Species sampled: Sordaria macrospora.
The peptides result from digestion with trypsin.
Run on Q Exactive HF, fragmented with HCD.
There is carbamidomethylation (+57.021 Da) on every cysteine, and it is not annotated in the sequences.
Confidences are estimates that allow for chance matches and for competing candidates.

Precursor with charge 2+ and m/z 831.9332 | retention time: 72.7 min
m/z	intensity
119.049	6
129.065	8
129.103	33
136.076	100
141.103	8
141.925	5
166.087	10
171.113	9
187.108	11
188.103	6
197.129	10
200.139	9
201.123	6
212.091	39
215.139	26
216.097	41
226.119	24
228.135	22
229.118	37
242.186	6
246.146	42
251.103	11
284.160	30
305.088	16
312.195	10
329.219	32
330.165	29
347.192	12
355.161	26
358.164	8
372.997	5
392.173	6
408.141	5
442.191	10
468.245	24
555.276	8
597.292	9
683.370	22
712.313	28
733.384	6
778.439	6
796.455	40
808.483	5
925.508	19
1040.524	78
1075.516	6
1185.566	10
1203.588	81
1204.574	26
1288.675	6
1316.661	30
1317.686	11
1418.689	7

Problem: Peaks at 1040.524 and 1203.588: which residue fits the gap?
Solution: The gap amounts to 163.064; the matching residue is tyrosine (Y) at residue mass 163.063.

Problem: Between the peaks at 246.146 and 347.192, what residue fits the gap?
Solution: Taking the difference yields 101.046, in agreement with threonine (T), residue mass 101.048.

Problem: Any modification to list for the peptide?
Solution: No, none to report.

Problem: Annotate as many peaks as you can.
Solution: imm. Y = 136.08; int(TN-CO) = 188.10; int(LT-H2O) = 197.13; int(LS) = 201.12; int(LT) = 215.14; int(TN) = 216.10; int(PQ) = 226.12; y2-H2O = 228.14; y2-NH3 = 229.12; b2 = 242.19; y2 = 246.15; b3-NH3 = 312.20; b3 = 329.22; y3-NH3 = 330.17; y3 = 347.19; int(PQE) = 355.16; int(EDY) = 408.14; int(SPQE) = 442.19; int(PQEI) = 468.25; b6 = 683.37; int(PQEIED) = 712.31; b7-H2O = 778.44; b7 = 796.46; b9 = 1040.52; b10-H2O = 1185.57; b10 = 1203.59; a11 = 1288.68; b11 = 1316.66

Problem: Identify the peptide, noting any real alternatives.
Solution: KLSPQEIEDYLTNL
How sure: 0.99